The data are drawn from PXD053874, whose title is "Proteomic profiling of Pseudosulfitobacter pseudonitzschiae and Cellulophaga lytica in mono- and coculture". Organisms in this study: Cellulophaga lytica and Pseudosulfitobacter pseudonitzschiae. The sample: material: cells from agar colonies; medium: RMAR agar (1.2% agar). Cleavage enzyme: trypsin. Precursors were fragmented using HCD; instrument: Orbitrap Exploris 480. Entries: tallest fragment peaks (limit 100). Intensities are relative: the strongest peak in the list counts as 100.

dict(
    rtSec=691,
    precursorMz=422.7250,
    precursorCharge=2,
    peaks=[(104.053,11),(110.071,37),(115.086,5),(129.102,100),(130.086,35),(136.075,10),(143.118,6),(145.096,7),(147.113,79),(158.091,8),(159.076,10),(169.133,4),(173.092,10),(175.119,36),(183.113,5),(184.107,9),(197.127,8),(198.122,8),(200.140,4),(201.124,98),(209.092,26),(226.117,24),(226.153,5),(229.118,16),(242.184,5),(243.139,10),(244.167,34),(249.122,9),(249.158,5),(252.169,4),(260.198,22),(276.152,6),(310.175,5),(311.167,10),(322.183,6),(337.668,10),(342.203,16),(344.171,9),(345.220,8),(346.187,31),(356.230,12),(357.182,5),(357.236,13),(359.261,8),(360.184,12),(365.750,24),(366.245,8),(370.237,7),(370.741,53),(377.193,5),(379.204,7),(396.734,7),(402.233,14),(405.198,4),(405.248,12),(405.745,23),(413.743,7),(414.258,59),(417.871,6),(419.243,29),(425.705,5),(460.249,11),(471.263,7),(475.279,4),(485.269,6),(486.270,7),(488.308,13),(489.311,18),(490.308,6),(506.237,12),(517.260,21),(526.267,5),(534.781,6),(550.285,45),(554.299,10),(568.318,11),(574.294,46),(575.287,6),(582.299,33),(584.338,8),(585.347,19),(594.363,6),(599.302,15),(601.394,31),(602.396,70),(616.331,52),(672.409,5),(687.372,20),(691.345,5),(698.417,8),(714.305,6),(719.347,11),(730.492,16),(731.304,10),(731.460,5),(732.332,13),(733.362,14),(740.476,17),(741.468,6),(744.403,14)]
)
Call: DIVDSAPK 0.99
PTMs: none | Chemical formula: C36H61N9O14 | Calculated monoisotopic mass: 843.4338 Da | Precursor mass error: +2.0 ppm | Share of listed intensity explained: 28% | Bonds covered: 5 of 7 | Protein: Large ribosomal subunit protein bL12 (rplL, F0RA31) | Taxon: Cellulophaga lytica | Neutral mass: 843.435 Da | Residues the ladder does not order: D1-I2, S5-A6
Fragment assignments:
129.102: y1-H2O
130.086: y1-NH3
147.113: y1
201.124: a2
226.153: y2-H2O
229.118: b2
244.167: y2
310.175: b3-H2O
402.233: y4
517.260: y5
599.302: y6-NH3
616.331: y6
Apparently also in the isolation window: NKIEVIK (2+, m/z 422.27): y2 260.198, b3 356.230, b4 485.269, y4 488.308, b5 584.338, y5 601.394